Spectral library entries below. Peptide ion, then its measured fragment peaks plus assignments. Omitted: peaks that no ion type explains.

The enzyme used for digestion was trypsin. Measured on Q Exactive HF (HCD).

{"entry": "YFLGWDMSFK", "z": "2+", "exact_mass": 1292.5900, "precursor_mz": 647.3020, "x": [1130.5302, 983.4649, 870.3806, 813.3599, 638.3018, 627.2876, 512.2529, 381.2117, 359.1333, 311.1375, 294.1820, 283.1439, 159.0915, 147.1126, 136.0755, 130.0856, 129.1017, 120.0806], "i": [6, 36, 36, 8, 25, 9, 13, 11, 7, 14, 8, 71, 22, 11, 100, 6, 17, 64], "ann": ["y9", "y8", "y7", "y6", "precursor-H2O²⁺", "y5", "y4", "y3", "internal-GWD", "b2", "y2", "a2", "immonium W", "y1", "immonium Y", "y1-NH3", "y1-H2O", "immonium F"]}
Assignment confidence: almost certain

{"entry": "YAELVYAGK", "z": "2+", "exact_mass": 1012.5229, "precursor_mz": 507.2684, "x": [850.4667, 810.4028, 779.4283, 761.4193, 650.3864, 537.3026, 438.2349, 364.1510, 342.2032, 275.1712, 243.1330, 235.1077, 215.1389, 207.1124, 204.1339, 201.0870, 186.1232, 173.0918, 147.1126, 136.0754, 130.0861, 129.1020], "i": [11, 3, 14, 4, 8, 9, 14, 5, 4, 14, 6, 17, 6, 34, 13, 4, 7, 4, 23, 100, 13, 36], "ann": ["y8", "b7", "y7", "y7-H2O", "y6", "y5", "y4", "b3", "internal-ELV", "y3", "internal-EL", "b2", "internal-EL-CO", "a2", "y2", "internal-AE", "y2-H2O", "internal-AE-CO", "y1", "immonium Y", "y1-NH3", "y1-H2O"]}
Assignment confidence: almost certain